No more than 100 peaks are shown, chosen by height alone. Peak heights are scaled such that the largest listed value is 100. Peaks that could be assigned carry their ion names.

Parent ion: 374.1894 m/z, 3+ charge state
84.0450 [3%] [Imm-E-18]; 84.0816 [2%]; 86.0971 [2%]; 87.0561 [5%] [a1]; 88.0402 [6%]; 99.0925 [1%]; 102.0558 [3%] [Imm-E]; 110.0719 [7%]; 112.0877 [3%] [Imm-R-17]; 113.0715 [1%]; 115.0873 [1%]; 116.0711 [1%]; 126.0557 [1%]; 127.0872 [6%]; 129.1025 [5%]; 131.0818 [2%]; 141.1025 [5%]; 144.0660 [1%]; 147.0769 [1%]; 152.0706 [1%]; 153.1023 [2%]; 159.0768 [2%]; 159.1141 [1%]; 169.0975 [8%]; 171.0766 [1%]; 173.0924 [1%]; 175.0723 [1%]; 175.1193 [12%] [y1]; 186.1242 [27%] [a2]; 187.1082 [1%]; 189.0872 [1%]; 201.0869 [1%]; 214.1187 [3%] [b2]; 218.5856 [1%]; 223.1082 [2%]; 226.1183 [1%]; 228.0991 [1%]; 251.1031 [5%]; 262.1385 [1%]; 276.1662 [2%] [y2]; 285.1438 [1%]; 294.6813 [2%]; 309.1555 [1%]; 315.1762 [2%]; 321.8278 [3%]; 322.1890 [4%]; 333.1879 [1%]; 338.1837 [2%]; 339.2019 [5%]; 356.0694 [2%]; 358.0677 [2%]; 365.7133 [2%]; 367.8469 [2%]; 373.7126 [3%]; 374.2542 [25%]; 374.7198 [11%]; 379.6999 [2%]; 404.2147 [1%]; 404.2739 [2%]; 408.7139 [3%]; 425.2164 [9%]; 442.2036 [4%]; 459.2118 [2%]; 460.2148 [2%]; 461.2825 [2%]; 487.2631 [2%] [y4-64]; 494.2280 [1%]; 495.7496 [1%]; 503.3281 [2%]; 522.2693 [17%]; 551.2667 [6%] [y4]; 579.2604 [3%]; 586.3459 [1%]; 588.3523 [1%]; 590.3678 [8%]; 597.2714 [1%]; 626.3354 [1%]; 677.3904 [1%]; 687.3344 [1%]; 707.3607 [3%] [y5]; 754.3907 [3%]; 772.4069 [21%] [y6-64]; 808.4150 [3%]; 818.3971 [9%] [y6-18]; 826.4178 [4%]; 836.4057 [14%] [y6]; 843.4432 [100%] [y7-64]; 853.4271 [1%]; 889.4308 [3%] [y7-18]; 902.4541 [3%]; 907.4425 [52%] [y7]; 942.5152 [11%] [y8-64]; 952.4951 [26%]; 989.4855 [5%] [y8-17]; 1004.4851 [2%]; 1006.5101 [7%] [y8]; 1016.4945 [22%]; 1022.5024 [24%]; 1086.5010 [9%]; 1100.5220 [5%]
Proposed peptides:
#1 NVAERM(ox)QTR (firm, 99%)
PTMs: oxidation on M6 | Elemental formula: C43H77N17O16S | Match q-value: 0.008 | Protein: Rab5 GDP/GTP exchange factor (RABGEF1, Q9UJ41) | Residues: 188-196 | Taxon: Homo sapiens | Neutral mass: 1119.546 Da | Residues the ladder does not order: M6-Q7

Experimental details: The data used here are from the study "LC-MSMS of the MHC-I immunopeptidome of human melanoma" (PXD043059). Taxon: Homo sapiens. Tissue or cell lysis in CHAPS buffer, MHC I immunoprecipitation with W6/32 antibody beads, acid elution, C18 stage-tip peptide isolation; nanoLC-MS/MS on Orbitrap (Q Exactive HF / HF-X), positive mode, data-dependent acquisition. Experimental condition: extract: MHC class I immunoprecipitated peptides. Prep note: protease digestion skipped.